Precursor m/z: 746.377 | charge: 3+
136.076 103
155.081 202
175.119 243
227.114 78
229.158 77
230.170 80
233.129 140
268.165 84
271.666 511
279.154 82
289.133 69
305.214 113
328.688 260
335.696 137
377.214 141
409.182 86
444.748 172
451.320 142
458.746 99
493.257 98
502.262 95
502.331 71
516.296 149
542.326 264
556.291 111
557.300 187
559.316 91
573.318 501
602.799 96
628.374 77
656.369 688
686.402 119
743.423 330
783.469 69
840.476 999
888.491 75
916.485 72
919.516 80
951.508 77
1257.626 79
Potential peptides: {"(+304.21)-M(+15.99)PGNPYSSNEPGIGPLMR": "90%"}
Chemical formula: C90[13C]7H154N24[15N]2O30S2
Calculated mass: 2236.0941 Da
Explained intensity: 56%
Bonds covered: 7 of 17
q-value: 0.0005
Assigned peaks: 175.119 is y1 | 516.296 is y4 | 573.318 is y5 | 686.402 is y6 | 743.423 is y7 | 840.476 is y8 | 1257.626 is y12 | 289.133 is y2-17 | 556.291 is y5-17 | 951.508 is y9-18 | 542.326 is b3-64 | 656.369 is b4-64 | 916.485 is b6-64 | 268.165 is int(PGI) | 136.076 is Y immonium | 305.214 is cleaved tag

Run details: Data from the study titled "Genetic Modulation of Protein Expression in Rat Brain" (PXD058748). Taxonomy: Rattus norvegicus. Conditions of this sample: material: whole brain. The proteins were cleaved with trypsin. The measurements used Orbitrap Fusion as the mass spectrometer and HCD for fragmentation.